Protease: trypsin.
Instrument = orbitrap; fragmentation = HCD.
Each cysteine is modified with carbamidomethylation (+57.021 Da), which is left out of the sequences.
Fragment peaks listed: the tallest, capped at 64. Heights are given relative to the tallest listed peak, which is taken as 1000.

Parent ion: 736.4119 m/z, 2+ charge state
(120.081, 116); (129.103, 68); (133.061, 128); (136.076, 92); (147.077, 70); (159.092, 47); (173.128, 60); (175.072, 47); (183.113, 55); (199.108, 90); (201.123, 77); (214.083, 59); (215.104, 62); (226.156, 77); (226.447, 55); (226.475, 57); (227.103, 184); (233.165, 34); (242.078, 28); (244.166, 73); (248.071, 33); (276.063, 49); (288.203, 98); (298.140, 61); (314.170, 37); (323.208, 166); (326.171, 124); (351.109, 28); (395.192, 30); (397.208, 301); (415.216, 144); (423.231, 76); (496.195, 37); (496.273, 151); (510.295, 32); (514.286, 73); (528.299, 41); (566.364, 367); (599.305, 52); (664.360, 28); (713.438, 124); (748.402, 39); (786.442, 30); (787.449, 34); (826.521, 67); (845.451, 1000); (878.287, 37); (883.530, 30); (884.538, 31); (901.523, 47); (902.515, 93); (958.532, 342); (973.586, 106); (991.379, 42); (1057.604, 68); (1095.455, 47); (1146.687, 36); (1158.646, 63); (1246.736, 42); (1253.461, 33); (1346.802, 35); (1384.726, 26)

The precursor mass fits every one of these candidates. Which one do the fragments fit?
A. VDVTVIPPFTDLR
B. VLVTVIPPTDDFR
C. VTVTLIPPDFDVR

Result: A, VDVTVIPPFTDLR. Match counts for b and y ions: 11 for A, 0 for B and 1 for C.

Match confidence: 0.99
Peak labels:
120.081 immonium F
173.128 internal VT-CO
183.113 internal VT-H2O
201.123 internal VT
215.104 b2+
288.203 y2+
314.170 b3+
397.208 b4-H2O+
415.216 b4+
423.231 y7++
496.273 b5-H2O+
514.286 b5+
748.402 y6+
845.451 y7+
958.532 y8+
1057.604 y9+
1158.646 y10+